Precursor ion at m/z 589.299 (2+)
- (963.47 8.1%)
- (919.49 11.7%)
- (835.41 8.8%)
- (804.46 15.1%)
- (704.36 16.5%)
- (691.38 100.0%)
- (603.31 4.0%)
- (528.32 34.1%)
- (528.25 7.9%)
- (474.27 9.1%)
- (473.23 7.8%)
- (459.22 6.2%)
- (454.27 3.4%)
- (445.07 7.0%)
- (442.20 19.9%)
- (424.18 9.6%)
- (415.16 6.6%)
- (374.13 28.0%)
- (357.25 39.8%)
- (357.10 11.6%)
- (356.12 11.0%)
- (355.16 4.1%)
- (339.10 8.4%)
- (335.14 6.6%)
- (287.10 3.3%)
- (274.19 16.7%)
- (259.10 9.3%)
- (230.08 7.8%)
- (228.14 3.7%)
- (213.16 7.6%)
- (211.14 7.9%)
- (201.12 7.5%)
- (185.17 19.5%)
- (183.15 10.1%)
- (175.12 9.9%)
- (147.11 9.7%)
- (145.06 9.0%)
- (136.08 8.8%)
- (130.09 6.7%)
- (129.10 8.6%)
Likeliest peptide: SGNDIYGNPIK (0.99)
PTMs: none; Chemical formula: C51H80N14O18; Calculated monoisotopic mass: 1176.5775 Da; Cleavages seen: 7 of 10; Species: Homo sapiens; Measured neutral mass: 1176.583 Da; Order not shown by the fragments: S1-G2, G7-N8, P9-I10
Annotated peaks:
- (963.47 8.1%) [none]
- (919.49 11.7%) [y8]
- (835.41 8.8%) [none]
- (804.46 15.1%) [y7]
- (704.36 16.5%) [none]
- (691.38 100.0%) [y6]
- (603.31 4.0%) [none]
- (528.32 34.1%) [y5]
- (528.25 7.9%) [none]
- (474.27 9.1%) [none]
- (473.23 7.8%) [none]
- (459.22 6.2%) [none]
- (454.27 3.4%) [y4-NH3]
- (445.07 7.0%) [none]
- (442.20 19.9%) [none]
- (424.18 9.6%) [none]
- (415.16 6.6%) [none]
- (374.13 28.0%) [b4]
- (357.25 39.8%) [y3]
- (357.10 11.6%) [b4-NH3]
- (356.12 11.0%) [b4-H2O]
- (355.16 4.1%) [none]
- (339.10 8.4%) [none]
- (335.14 6.6%) [int YGN]
- (287.10 3.3%) [int GND]
- (274.19 16.7%) [none]
- (259.10 9.3%) [b3]
- (230.08 7.8%) [int ND]
- (228.14 3.7%) [none]
- (213.16 7.6%) [none]
- (211.14 7.9%) [int PI]
- (201.12 7.5%) [none]
- (185.17 19.5%) [none]
- (183.15 10.1%) [int PI-CO]
- (175.12 9.9%) [none]
- (147.11 9.7%) [y1]
- (145.06 9.0%) [b2]
- (136.08 8.8%) [Y immonium]
- (130.09 6.7%) [y1-NH3]
- (129.10 8.6%) [y1-H2O]

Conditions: Origin (species): Homo sapiens. Ions fragmented via HCD.